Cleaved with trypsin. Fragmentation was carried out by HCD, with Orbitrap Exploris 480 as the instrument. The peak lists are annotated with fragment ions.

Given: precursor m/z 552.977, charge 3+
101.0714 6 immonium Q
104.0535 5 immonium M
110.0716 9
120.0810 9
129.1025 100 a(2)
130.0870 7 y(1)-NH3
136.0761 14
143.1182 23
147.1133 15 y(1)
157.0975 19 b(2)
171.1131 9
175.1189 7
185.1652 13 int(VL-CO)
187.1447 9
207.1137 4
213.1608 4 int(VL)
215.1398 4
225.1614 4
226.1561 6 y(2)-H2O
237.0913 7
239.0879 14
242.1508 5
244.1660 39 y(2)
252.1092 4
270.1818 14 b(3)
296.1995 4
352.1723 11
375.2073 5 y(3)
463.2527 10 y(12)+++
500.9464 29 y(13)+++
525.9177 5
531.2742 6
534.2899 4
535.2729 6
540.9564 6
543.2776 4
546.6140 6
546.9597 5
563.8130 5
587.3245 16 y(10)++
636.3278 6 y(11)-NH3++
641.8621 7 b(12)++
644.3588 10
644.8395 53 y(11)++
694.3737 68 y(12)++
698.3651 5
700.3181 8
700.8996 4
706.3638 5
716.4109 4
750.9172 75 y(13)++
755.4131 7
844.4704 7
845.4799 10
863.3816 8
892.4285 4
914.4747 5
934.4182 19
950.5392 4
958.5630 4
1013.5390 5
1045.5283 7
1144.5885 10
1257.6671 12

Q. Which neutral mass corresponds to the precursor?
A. 1655.909 Da [(m/z − 1.00728) × 3].

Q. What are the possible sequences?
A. GVLVDKERVSAQMPK - 99%